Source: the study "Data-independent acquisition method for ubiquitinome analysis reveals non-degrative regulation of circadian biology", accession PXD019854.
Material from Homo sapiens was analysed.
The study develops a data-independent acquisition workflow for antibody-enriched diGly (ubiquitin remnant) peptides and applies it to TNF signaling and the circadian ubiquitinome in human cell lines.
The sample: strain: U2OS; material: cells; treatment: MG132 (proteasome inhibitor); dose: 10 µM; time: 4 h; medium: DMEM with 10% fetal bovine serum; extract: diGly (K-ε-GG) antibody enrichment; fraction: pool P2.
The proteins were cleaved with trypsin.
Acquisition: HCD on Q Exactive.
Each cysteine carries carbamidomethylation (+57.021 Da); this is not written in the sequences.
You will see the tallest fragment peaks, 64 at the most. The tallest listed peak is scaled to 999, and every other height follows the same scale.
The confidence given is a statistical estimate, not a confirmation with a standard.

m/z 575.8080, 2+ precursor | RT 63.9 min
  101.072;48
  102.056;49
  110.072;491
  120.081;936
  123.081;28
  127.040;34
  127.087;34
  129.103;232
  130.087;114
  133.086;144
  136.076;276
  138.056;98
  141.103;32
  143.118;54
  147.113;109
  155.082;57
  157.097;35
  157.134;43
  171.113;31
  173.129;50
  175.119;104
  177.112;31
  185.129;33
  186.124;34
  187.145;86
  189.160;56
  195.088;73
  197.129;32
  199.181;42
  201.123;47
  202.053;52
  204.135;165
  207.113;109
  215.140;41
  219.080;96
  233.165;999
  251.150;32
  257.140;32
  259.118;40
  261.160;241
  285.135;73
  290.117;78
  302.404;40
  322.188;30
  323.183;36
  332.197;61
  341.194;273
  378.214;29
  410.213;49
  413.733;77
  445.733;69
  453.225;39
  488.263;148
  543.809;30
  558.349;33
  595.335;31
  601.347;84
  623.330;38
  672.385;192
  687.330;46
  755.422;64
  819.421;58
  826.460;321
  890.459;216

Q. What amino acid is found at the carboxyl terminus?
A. Residue: lysine (K).

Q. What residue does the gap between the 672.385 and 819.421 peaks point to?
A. A residue mass of 147.035, that of methionine (M) with oxidation, matches the observed gap of 147.036.

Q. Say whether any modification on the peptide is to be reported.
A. Yes, it bears oxidation on M4.

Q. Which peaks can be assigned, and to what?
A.
147.113 → y1 +K
204.135 → y2 +G
341.194 → y3 +H
488.263 → y4 +F
601.347 → y5 +L
672.385 → y6 +A
819.421 → y7 +M(ox)
410.213 → y7 2+
890.459 → y8 +A
445.733 → y8 2+
261.160 → b2 +FI
332.197 → b3 +A
129.103 → y1-H2O
130.087 → y1-NH3
186.124 → y2-H2O
323.183 → y3-H2O
755.422 → y7-CH4SO
378.214 → y7-CH4SO 2+
826.460 → y8-CH4SO
413.733 → y8-CH4SO 2+
233.165 → a2
543.809 → parent-CH4SO 2+
157.134 → int. IA-CO
185.129 → int. IA
195.088 → int. HG
219.080 → int. AM(ox)
257.140 → int. FH-CO
285.135 → int. FH
290.117 → int. AM(ox)A
110.072 → imm(H)
120.081 → imm(F)

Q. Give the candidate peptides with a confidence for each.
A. FIAM(ox)ALFHGK (99%)

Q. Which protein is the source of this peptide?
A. E3 ubiquitin-protein ligase Itchy homolog (ITCH, Q96J02), residues 644 to 653 (shared; other genes: 1).